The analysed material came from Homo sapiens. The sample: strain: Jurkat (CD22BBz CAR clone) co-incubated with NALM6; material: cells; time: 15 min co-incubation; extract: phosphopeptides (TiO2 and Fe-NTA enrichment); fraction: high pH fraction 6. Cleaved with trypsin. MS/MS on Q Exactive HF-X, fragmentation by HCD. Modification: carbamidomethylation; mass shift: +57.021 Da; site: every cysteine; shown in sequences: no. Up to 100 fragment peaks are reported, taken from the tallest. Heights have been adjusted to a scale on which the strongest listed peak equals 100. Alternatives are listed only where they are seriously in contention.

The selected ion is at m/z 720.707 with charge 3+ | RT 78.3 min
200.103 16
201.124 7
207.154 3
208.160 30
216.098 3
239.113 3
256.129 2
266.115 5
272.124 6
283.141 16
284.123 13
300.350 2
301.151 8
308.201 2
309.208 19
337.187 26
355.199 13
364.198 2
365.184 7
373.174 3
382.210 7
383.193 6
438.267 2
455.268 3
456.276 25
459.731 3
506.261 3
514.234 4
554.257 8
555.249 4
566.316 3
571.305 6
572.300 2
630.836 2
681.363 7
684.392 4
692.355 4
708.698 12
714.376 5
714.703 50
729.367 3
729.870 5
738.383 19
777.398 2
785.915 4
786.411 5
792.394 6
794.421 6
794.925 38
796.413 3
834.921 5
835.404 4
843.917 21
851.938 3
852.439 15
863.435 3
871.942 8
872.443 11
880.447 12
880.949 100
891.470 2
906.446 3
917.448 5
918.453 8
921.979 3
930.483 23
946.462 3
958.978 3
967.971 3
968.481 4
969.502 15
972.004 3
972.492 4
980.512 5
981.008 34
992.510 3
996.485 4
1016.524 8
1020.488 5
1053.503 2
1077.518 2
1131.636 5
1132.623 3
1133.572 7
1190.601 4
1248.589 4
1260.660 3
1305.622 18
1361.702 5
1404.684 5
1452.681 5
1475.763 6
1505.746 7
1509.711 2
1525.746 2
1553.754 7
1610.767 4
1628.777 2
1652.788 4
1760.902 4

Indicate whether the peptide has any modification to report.
Yes. Present: a heavy SILAC label on R11 and a SILAC label on K20.

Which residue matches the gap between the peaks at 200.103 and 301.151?
Taking the difference yields 101.048, in agreement with threonine (T), residue mass 101.048.

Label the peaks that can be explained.
200.103 b2, 201.124 TV internal, 208.160 y2, 216.098 NT internal, 272.124 VGD internal, 283.141 b3-H2O, 284.123 b3-NH3, 301.151 b3, 309.208 y3, 373.174 TVGD internal, 382.210 b4-H2O, 383.193 b4-NH3, 438.267 y4-H2O, 456.276 y4, 514.234 PGMLD internal, 554.257 b6-H2O, 566.316 y10²⁺, 571.305 y5, 630.836 y11²⁺, 681.363 y12²⁺, 684.392 y6, 714.703 precursor-H2O³⁺, 738.383 y13²⁺, 785.915 y14-H2O²⁺, 786.411 y14-H2O²⁺ 13C, 794.925 y14²⁺, 843.917 b16-H2O²⁺, 852.439 y15²⁺, 871.942 y16-H2O²⁺, 872.443 y8, 880.949 y16²⁺, 917.448 b17-H2O²⁺, 921.979 y17-NH3²⁺, 930.483 y17²⁺, 967.971 b18-H2O²⁺, 968.481 b18-H2O²⁺ 13C, 969.502 y9, 972.004 y18-H2O²⁺, 972.492 y18-NH3²⁺, 981.008 y18²⁺, 996.485 b19-H2O²⁺, 1016.524 y19²⁺, 1260.660 y11, 1475.763 y13, 1760.902 y16

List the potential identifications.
{"QATVGDINTER[Label:13C(6)]PGMLDFTGK[Label:2H(4)]": "very strong"}

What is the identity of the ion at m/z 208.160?
The peak at m/z 208.160 is y2: the last 2 residues (GK), charge 1+.

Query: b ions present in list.
b2 and b3.

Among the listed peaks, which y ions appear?
y2, y3, y4, y5, y6, y8, y9, y10, y11, y12, y13, y14, y15, y16, y17, y18 and y19.